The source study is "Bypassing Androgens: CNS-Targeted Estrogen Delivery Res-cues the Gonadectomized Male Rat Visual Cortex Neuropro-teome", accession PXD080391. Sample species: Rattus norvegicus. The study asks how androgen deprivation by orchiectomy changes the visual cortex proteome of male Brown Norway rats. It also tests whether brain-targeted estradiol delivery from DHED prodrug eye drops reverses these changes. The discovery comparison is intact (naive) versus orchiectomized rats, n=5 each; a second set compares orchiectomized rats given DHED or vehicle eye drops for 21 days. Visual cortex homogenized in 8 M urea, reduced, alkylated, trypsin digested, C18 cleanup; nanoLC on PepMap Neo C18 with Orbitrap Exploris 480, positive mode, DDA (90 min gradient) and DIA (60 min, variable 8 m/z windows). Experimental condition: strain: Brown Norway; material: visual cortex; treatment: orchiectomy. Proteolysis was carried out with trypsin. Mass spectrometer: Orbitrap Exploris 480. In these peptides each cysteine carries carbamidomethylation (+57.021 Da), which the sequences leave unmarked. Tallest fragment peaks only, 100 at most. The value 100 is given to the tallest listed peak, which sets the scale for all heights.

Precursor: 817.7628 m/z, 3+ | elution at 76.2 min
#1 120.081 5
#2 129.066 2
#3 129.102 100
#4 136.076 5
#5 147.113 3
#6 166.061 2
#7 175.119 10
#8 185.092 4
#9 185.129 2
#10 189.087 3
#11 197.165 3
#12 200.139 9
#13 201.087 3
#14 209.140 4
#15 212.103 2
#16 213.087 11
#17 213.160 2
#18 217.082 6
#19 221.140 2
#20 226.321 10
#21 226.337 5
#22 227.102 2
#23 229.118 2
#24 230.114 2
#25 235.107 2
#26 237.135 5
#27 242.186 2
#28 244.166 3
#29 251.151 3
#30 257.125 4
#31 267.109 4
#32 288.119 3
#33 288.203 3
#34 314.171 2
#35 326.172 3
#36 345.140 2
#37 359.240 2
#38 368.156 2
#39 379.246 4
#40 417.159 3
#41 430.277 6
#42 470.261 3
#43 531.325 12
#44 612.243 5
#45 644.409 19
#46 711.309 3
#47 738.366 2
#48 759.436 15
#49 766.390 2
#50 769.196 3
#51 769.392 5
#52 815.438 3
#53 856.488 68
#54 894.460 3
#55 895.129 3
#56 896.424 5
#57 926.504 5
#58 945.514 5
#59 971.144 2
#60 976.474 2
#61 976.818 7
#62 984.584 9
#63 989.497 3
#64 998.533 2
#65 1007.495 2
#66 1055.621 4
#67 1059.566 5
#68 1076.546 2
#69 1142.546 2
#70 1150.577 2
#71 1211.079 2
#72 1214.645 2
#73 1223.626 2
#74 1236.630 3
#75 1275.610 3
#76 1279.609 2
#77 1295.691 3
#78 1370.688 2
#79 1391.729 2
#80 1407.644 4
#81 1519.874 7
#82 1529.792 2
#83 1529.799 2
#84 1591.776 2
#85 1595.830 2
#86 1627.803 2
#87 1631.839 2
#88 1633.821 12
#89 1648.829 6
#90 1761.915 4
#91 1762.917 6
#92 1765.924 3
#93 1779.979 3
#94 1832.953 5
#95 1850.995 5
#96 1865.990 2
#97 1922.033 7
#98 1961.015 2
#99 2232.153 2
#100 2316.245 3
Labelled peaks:
ion	m/z
y1 +R	175.12
y2 +L	288.20
y9	1059.57
y11 +HV	1295.69
y14 +GDK	1595.83
y17 +AAL	1851.00
y18 +A	1922.03
b2 +SE	217.08
b3 +A	288.12
b4 +E	417.16
y16-NH3	1762.92
a2	189.09
Top hit: SEAELAAALGDKHVLETEVAELR
Reliability: probable
Not ruled out: none
Calculated mass: 2450.2653 Da | Matched intensity: 10% | Bond coverage: 10 of 22 | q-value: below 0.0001 | Taxon: Rattus norvegicus | Neutral mass: 2450.267 Da | Order not fixed by the main ion series: S1-E2, A7-L9, G10-K12, H13-V14, L15-E21
Likely co-fragmented peptide: KIHEEEVRELQEQLAQQQVHVEMDVAKPDLTAALR [z=5] - b2 242.19, y3 359.24, b3 379.25, y4 430.28, y5 531.33, y6 644.41, y7 759.44, y8 856.49, y9 984.58, y10 1055.62, b9 1150.58, b11 1391.73, y14 1529.80, b13 1648.83, b14 1761.92, y16 1765.92, b15 1832.95, b16 1961.02